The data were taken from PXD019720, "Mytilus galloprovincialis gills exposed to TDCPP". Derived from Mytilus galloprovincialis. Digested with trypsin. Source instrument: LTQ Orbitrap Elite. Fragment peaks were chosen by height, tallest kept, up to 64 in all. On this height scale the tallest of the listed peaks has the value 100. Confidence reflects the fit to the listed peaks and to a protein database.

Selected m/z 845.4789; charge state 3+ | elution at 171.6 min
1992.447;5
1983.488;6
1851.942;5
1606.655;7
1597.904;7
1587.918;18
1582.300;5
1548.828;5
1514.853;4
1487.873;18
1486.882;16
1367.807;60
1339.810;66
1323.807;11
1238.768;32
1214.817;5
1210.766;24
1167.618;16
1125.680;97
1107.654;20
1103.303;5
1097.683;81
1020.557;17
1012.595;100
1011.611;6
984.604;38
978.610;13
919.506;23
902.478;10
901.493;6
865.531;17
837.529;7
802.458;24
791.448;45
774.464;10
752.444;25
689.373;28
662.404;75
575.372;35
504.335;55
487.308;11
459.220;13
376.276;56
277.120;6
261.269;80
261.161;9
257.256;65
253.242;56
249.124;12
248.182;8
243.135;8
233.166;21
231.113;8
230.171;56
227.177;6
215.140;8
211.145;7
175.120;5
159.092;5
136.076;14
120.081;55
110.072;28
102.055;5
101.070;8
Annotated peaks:
- Imm-Q, 101.070
- Imm-E, 102.055
- Imm-F, 120.081
- internal LP, 211.145
- internal IE-CO, 215.140
- internal LI, 227.177
- intact tag, 230.171
- internal FT-H2O, 231.113
- a2, 233.166
- internal IE, 243.135
- internal FT, 249.124
- b2, 261.161
- internal EF, 277.120
- y1, 376.276
- y2-NH3, 487.308
- y2, 504.335
- y3, 575.372
- y4, 662.404
- b6, 689.373
- a7, 774.464
- y5, 791.448
- b7, 802.458
- y6-H2O, 901.493
- y6-NH3, 902.478
- y6, 919.506
- a9, 984.604
- b9, 1012.595
- y7, 1020.557
- a10, 1097.683
- b10, 1125.680
- y8, 1167.618
- a11, 1210.766
- b11, 1238.768
- a12, 1339.810
- b12, 1367.807
- b14-H2O, 1597.904
Candidates, best first:
  FISANRLPLIIEFTQESAQK[+229.1629]: confident
Chemical formula: C113[13C]4H189N28[15N]O33 | Theoretical neutral mass: 2533.4107 Da | Precursor error: +1.6 ppm | Share of listed intensity explained: 70% | Bond coverage: 14 of 19